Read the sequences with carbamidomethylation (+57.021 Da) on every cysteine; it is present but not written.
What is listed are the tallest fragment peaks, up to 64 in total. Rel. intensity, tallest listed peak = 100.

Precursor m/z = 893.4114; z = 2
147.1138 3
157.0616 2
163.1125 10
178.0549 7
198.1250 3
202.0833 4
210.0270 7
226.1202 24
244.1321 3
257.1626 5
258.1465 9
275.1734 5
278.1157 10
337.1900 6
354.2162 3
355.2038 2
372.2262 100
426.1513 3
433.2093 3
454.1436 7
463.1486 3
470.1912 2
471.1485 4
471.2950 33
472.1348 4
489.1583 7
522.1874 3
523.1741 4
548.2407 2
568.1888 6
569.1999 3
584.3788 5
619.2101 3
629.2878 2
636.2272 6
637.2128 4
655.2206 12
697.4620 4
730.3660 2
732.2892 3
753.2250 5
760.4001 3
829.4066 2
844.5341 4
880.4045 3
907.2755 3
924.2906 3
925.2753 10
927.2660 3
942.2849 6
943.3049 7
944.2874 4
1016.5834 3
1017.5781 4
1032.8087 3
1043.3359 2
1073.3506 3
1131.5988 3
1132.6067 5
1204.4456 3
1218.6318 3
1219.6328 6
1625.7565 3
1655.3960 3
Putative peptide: CFYN[Ammonia-loss]SDGDFLIVPQK
Reliability: 0.60
Alternative assignments: other (0.40)
Precursor neutral mass: 1784.808 Da
Assigned peaks:
147.1138 3 y1
157.0616 2 unknown
163.1125 10 unknown
178.0549 7 unknown
198.1250 3 PQ-CO internal
202.0833 4 unknown
210.0270 7 unknown
226.1202 24 PQ internal
244.1321 3 unknown
257.1626 5 y2-H2O
258.1465 9 y2-NH3
275.1734 5 y2
278.1157 10 unknown
337.1900 6 unknown
354.2162 3 y3-H2O
355.2038 2 y3-NH3
372.2262 100 y3
426.1513 3 unknown
433.2093 3 GDFL internal
454.1436 7 unknown
463.1486 3 YN[Ammonia-loss]SD internal
470.1912 2 unknown
471.1485 4 unknown
471.2950 33 y4
472.1348 4 unknown
489.1583 7 unknown
522.1874 3 unknown
523.1741 4 unknown
548.2407 2 unknown
568.1888 6 b4
569.1999 3 unknown
584.3788 5 y5
619.2101 3 unknown
629.2878 2 unknown
636.2272 6 unknown
637.2128 4 b5-H2O
655.2206 12 b5
697.4620 4 y6
730.3660 2 unknown
732.2892 3 unknown
753.2250 5 b6-NH3
760.4001 3 unknown
829.4066 2 unknown
844.5341 4 y7
880.4045 3 unknown
907.2755 3 unknown
924.2906 3 b8-H2O
925.2753 10 b8-NH3
927.2660 3 unknown
942.2849 6 unknown
943.3049 7 unknown
944.2874 4 unknown
1016.5834 3 y9
1017.5781 4 unknown
1032.8087 3 unknown
1043.3359 2 unknown
1073.3506 3 unknown
1131.5988 3 y10
1132.6067 5 unknown
1204.4456 3 unknown
1218.6318 3 y11
1219.6328 6 unknown
1625.7565 3 unknown
1655.3960 3 unknown

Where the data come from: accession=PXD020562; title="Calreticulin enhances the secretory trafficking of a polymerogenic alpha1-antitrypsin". Species of origin: Homo sapiens. Conditions of this sample: strain: Huh7.5; material: hepatoma cells; treatment: transfected with eYFP-ATZ; extract: GFP-Trap pull-down of eYFP-ATZ. Digested with trypsin. The spectra were recorded with HCD fragmentation.